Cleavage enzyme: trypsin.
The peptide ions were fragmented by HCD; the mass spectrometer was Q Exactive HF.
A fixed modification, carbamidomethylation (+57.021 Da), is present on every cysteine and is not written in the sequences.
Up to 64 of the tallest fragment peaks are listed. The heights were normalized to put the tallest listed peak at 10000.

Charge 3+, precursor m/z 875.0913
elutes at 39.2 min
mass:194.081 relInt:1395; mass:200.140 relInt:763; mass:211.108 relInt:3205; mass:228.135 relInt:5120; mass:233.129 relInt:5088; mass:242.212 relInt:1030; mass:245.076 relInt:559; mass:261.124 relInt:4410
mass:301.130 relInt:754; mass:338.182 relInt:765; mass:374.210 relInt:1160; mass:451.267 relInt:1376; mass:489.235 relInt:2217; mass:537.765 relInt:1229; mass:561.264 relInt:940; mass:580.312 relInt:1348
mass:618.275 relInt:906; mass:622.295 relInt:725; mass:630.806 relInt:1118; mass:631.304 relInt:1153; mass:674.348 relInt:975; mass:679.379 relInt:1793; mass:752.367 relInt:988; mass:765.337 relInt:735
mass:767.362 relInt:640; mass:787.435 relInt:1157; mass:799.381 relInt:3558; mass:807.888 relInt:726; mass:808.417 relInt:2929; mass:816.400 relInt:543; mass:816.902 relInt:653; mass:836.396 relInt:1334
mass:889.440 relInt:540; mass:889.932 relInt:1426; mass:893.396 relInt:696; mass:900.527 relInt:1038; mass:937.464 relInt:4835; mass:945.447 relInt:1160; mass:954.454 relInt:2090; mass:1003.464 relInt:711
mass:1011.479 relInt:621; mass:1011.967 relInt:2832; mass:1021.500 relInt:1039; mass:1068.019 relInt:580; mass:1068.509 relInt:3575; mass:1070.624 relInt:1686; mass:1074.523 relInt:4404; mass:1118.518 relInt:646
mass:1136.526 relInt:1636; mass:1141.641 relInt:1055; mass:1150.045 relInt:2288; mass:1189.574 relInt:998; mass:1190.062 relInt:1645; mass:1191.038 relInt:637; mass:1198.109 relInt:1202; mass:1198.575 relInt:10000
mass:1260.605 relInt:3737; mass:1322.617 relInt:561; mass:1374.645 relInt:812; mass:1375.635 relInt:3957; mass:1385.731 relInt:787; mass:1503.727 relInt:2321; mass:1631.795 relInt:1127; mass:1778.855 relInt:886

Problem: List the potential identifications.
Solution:
1) VQPYLDEFQKN[Deamidated]WHEEVELYR (0.98)

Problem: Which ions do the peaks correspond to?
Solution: 200.140 (a2), 211.108 (b2-NH3), 228.135 (b2), 233.129 (internal-PY-CO), 245.076 (internal-DE), 261.124 (internal-PY), 338.182 (y2), 374.210 (internal-PYL), 451.267 (y3), 489.235 (internal-PYLD), 537.765 (y8^2), 580.312 (y4), 618.275 (internal-PYLDE), 622.295 (y9-NH3^2), 630.806 (y9^2), 631.304 (y9^2 isotope), 679.379 (y5), 752.367 (y11^2), 799.381 (y18^3), 807.888 (y12-NH3^2), 808.417 (y6), 816.400 (y12^2), 816.902 (y12^2 isotope), 889.932 (y13^2), 937.464 (y7), 945.447 (y14-H2O^2), 954.454 (y14^2), 1011.967 (y15^2), 1068.509 (y16^2), 1074.523 (y8), 1150.045 (y17^2), 1190.062 (y18-NH3^2), 1198.575 (y18^2), 1260.605 (y9), 1375.635 (y10), 1503.727 (y11), 1631.795 (y12), 1778.855 (y13)